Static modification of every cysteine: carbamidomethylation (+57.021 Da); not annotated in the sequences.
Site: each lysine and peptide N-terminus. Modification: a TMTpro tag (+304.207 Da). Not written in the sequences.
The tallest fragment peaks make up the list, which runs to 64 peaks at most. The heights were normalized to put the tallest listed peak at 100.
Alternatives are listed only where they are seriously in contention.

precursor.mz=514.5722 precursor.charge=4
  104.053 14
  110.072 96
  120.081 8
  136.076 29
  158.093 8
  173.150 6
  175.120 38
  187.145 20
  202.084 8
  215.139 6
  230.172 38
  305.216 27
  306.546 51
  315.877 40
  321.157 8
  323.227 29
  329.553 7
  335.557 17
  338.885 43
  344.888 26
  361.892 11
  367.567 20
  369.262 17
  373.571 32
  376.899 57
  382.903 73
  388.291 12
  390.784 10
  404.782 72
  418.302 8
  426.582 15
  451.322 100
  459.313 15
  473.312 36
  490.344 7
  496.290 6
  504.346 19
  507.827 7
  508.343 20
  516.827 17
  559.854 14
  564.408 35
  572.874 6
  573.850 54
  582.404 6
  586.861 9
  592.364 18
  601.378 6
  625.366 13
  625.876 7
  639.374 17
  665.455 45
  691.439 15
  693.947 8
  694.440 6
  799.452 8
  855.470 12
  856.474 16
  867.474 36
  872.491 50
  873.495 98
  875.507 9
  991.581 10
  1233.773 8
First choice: KAHSNMLTIK
Posterior probability: 0.99
Theoretical neutral mass: 2054.2492 Da | Intensity explained: 46% | Cleavages seen: 9 of 9 | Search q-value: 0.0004 | From protein: Autophagy-related protein 2 homolog B (Atg2b, Q80XK6) | Taxon: Mus musculus | Precursor neutral mass: 2054.260 Da | Order not shown by the fragments: none
Fragment annotation:
* 104.053 = M immonium
* 110.072 = H immonium
* 187.145 = int LT-CO
* 202.084 = int SN
* 215.139 = int LT
* 305.216 = intact tag
* 315.877 = b3+++
* 344.888 = b4+++
* 369.262 = b1++
* 382.903 = b5+++
* 404.782 = b2++
* 426.582 = b6+++
* 451.322 = y1
* 473.312 = b3++
* 507.827 = b4-H2O++
* 516.827 = b4++
* 564.408 = y2
* 573.850 = b5++
* 639.374 = b6++
* 665.455 = y3

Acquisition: The specimen is from Mus musculus. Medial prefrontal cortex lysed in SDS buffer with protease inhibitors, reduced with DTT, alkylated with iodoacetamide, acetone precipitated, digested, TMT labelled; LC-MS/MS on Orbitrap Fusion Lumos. The sample: material: medial prefrontal cortex. The enzyme used for digestion was trypsin. Mass spectrometer used: Orbitrap Fusion Lumos.